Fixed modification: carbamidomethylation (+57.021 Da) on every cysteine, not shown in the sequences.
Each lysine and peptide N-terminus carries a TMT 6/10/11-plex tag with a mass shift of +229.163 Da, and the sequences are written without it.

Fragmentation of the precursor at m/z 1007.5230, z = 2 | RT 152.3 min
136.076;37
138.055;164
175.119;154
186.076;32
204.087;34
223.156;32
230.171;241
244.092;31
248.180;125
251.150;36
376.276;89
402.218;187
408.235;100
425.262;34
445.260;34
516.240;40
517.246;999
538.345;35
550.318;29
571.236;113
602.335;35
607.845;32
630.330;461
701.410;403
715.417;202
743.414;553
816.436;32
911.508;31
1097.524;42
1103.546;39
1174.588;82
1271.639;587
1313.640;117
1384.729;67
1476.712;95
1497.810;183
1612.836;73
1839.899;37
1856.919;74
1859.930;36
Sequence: GDDLLPAGTEDYIHIR
Reliability: 0.99
Alternative assignments: none found
Mods: only the fixed ones
Monoisotopic mass: 2013.0370 Da
Share of listed intensity explained: 86%
Cleavages seen: 11 of 15
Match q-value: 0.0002
Observed mass: 2013.031 Da
Ions assigned: Imm-Y at 136.076, y(1) at 175.119, int IH-CO at 223.156, tag ion at 230.171, int IH at 251.150, b(2) at 402.218, y(3)-NH3 at 408.235, y(3) at 425.262, b(3) at 517.246, y(4) at 538.345, int PAGTED at 571.236, a(4) at 602.335, b(4) at 630.330, y(5) at 701.410, a(5) at 715.417, b(5) at 743.414, y(6) at 816.436, b(7) at 911.508, y(9) at 1103.546, y(10) at 1174.588, y(11) at 1271.639, b(11) at 1313.640, y(12) at 1384.729, b(12) at 1476.712, y(13) at 1497.810, y(14) at 1612.836

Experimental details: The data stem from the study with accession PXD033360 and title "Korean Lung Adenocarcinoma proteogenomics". The sample was obtained from Homo sapiens. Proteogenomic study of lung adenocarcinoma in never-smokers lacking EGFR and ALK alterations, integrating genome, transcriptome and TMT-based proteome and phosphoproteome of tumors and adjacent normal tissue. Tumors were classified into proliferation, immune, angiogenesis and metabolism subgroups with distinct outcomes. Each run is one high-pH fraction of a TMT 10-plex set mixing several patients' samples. Recorded for this sample: material: lung tissue; clinical group: never-smoker lung adenocarcinoma without EGFR or ALK alteration; extract: tryptic peptides, high-pH reversed-phase fraction, global proteome; fraction: 21. Proteins were subjected to digestion with trypsin. Note that the data were acquired on Q Exactive with HCD fragmentation.